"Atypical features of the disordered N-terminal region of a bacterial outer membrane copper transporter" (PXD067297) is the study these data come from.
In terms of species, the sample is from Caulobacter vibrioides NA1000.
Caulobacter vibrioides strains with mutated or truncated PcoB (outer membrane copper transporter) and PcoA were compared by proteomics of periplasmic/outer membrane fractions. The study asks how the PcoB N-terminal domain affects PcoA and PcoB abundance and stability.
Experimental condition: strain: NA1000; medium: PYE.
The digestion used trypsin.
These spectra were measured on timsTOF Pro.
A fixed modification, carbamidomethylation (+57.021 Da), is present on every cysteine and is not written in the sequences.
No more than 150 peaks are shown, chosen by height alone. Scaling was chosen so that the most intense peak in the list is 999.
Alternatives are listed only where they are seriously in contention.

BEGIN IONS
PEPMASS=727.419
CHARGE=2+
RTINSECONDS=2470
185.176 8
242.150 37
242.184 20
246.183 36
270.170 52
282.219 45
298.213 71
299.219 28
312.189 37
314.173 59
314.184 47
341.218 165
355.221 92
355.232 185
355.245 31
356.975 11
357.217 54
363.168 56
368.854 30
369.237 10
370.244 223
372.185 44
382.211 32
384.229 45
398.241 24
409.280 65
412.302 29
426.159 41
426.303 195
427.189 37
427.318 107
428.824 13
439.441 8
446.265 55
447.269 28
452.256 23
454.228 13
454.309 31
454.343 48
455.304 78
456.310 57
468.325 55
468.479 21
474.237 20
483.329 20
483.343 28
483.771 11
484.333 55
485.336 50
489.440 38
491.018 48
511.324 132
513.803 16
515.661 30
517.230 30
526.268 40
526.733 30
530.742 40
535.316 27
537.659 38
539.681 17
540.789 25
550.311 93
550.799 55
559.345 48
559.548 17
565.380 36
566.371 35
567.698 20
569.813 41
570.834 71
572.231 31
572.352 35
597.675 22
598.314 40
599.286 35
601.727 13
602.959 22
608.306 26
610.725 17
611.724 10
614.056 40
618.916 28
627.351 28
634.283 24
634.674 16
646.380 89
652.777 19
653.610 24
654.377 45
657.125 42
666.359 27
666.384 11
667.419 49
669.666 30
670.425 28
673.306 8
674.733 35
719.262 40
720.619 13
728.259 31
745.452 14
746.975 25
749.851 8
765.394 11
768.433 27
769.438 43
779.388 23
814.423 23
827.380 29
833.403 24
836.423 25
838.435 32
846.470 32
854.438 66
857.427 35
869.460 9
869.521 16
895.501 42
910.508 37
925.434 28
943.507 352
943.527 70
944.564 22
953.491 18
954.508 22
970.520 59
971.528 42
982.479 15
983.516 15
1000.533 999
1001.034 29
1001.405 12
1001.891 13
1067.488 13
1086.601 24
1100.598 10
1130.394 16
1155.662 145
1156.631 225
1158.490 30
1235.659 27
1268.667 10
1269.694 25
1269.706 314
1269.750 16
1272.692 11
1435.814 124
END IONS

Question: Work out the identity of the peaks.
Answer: {"246.183": "y2 +VK", "446.265": "y4 +AE", "559.345": "y5 +L", "646.380": "y6 +S", "846.470": "y8 +EA", "943.507": "y9 +P", "1000.533": "y10 +G", "550.311": "y11²⁺ +V", "1156.631": "y12 +G", "1269.706": "y13 +L", "298.213": "b3 +AIL", "355.232": "b4 +G", "454.309": "b5 +V", "511.324": "b6 +G", "895.501": "b10", "357.217": "y3-H2O", "983.516": "y10-NH3", "569.813": "y12-H2O²⁺", "483.329": "a6", "314.173": "int. LAE", "299.219": "b3 M+1", "447.269": "y4 M+1"}

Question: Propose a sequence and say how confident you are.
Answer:
#1 AILGVGPEASLAEVK (confidence 0.99)

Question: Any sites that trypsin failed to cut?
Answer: The peptide contains none.

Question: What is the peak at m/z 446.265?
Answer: m/z 446.265 corresponds to y4, i.e. the last 4 residues (AEVK), charge 1+.

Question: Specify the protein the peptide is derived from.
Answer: DnaJ domain protein (CCNA_02245, A0A0H3C9X5), residues 94 to 108.